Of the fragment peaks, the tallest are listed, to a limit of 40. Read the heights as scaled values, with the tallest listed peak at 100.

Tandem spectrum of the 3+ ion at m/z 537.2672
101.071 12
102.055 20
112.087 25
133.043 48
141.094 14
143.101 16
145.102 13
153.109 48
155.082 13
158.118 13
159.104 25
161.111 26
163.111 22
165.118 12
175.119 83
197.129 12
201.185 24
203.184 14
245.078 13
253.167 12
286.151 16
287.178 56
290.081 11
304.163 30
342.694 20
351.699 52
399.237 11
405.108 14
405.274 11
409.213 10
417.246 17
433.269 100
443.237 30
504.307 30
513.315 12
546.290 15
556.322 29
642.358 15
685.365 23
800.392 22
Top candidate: [+304.2054]-QAC[+57.0215]EDELRER, 0.99
Mods: an iTRAQ 8-plex tag on the N-terminus and carbamidomethylation on C3
Monoisotopic mass: 1608.7833 Da
Cleavages seen: 7 of 9
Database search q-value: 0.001
Assignments:
y1	175.119
y2	304.163
y4++	287.178
y5++	351.699
y6++	409.213
b1	433.269
b2	504.307
y2-H2O	286.151
y3-NH3	443.237
y4-NH3	556.322
y5-NH3	685.365
y5-H2O++	342.694
y6-NH3	800.392
a1	405.274
ED internal	245.078
C[+57.0215]E internal	290.081
ELR internal	399.237
C[+57.0215]ED internal	405.108
imm. Q	101.071
imm. E	102.055
imm. R-NH3	112.087
imm. C(cam)	133.043

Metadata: Organism(s): Rattus rattus. Experimental condition: material: INS-1E insulinoma cells; strain: INS-1E. The digest was prepared with trypsin. Instrument: LTQ Orbitrap Velos, HCD.